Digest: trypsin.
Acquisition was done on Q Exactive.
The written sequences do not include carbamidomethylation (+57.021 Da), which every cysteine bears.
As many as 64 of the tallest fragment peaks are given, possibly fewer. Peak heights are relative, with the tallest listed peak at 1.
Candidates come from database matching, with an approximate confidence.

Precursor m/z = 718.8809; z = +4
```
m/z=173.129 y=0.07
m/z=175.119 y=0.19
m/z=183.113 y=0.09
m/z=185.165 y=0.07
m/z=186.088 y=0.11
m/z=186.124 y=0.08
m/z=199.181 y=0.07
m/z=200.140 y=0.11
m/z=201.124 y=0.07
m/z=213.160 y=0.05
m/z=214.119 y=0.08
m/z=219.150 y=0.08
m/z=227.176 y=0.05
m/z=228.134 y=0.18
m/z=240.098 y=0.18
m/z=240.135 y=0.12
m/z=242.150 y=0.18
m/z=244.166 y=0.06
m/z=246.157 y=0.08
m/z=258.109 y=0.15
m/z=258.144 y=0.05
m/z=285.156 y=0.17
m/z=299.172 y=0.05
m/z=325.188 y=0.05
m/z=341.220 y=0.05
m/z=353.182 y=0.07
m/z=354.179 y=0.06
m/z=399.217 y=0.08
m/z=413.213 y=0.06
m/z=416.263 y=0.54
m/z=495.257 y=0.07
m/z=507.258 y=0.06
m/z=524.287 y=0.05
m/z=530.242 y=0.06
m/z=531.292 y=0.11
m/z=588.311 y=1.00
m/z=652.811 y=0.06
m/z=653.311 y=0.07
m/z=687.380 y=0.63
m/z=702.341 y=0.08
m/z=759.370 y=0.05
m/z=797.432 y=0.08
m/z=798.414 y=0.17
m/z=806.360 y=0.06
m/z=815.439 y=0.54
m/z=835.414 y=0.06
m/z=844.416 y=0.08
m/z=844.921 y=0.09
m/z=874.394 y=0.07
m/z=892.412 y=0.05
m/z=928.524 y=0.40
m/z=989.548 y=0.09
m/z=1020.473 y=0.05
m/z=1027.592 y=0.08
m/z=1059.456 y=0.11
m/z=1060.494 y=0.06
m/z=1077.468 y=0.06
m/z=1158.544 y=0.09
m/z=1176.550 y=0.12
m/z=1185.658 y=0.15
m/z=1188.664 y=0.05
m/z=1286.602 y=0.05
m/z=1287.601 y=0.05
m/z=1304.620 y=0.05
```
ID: EQIDKYDQGVQVANVGTVLQVGDGIAR
Confidence: 0.99
Molecular formula: C123H202N36O43 | Theoretical neutral mass: 2871.4726 Da | Share of listed intensity explained: 88% | Measured neutral mass: 2871.494 Da
Labelled peaks:
```
m/z=173.129 y=0.07 ion=internal TV-CO
m/z=175.119 y=0.19 ion=y(1)
m/z=183.113 y=0.09 ion=internal TV-H2O
m/z=185.165 y=0.07 ion=internal VL-CO
m/z=186.088 y=0.11 ion=internal QG
m/z=186.124 y=0.08 ion=internal NV-CO
m/z=199.181 y=0.07 ion=unassigned
m/z=200.140 y=0.11 ion=internal VQ-CO
m/z=201.124 y=0.07 ion=internal TV
m/z=213.160 y=0.05 ion=internal VL
m/z=214.119 y=0.08 ion=internal NV
m/z=219.150 y=0.08 ion=unassigned
m/z=227.176 y=0.05 ion=unassigned
m/z=228.134 y=0.18 ion=internal VQ
m/z=240.098 y=0.18 ion=b(2)-H2O
m/z=240.135 y=0.12 ion=internal VGT-H2O
m/z=242.150 y=0.18 ion=internal QI
m/z=244.166 y=0.06 ion=unassigned
m/z=246.157 y=0.08 ion=y(2)
m/z=258.109 y=0.15 ion=b(2)
m/z=258.144 y=0.05 ion=internal VGT
m/z=285.156 y=0.17 ion=internal QGV
m/z=299.172 y=0.05 ion=internal QVA
m/z=325.188 y=0.05 ion=unassigned
m/z=341.220 y=0.05 ion=internal VLQ
m/z=353.182 y=0.07 ion=b(3)-H2O
m/z=354.179 y=0.06 ion=unassigned
m/z=399.217 y=0.08 ion=y(8)-H2O^2+
m/z=413.213 y=0.06 ion=internal QGVQ
m/z=416.263 y=0.54 ion=y(4)
m/z=495.257 y=0.07 ion=unassigned
m/z=507.258 y=0.06 ion=unassigned
m/z=524.287 y=0.05 ion=unassigned
m/z=530.242 y=0.06 ion=b(9)-H2O^2+
m/z=531.292 y=0.11 ion=y(5)
m/z=588.311 y=1.00 ion=y(6)
m/z=652.811 y=0.06 ion=b(11)^2+
m/z=653.311 y=0.07 ion=b(11)^2+ isotope
m/z=687.380 y=0.63 ion=y(7)
m/z=702.341 y=0.08 ion=b(12)^2+
m/z=759.370 y=0.05 ion=b(6)-H2O
m/z=797.432 y=0.08 ion=y(8)-H2O
m/z=798.414 y=0.17 ion=y(8)-NH3
m/z=806.360 y=0.06 ion=unassigned
m/z=815.439 y=0.54 ion=y(8)
m/z=835.414 y=0.06 ion=b(15)-H2O^2+
m/z=844.416 y=0.08 ion=b(15)^2+
m/z=844.921 y=0.09 ion=b(15)^2+ isotope
m/z=874.394 y=0.07 ion=b(7)-H2O
m/z=892.412 y=0.05 ion=b(7)
m/z=928.524 y=0.40 ion=y(9)
m/z=989.548 y=0.09 ion=unassigned
m/z=1020.473 y=0.05 ion=b(8)
m/z=1027.592 y=0.08 ion=y(10)
m/z=1059.456 y=0.11 ion=unassigned
m/z=1060.494 y=0.06 ion=unassigned
m/z=1077.468 y=0.06 ion=unassigned
m/z=1158.544 y=0.09 ion=b(10)-H2O
m/z=1176.550 y=0.12 ion=b(10)
m/z=1185.658 y=0.15 ion=y(12)
m/z=1188.664 y=0.05 ion=unassigned
m/z=1286.602 y=0.05 ion=b(11)-H2O
m/z=1287.601 y=0.05 ion=b(11)-H2O isotope
m/z=1304.620 y=0.05 ion=b(11)
```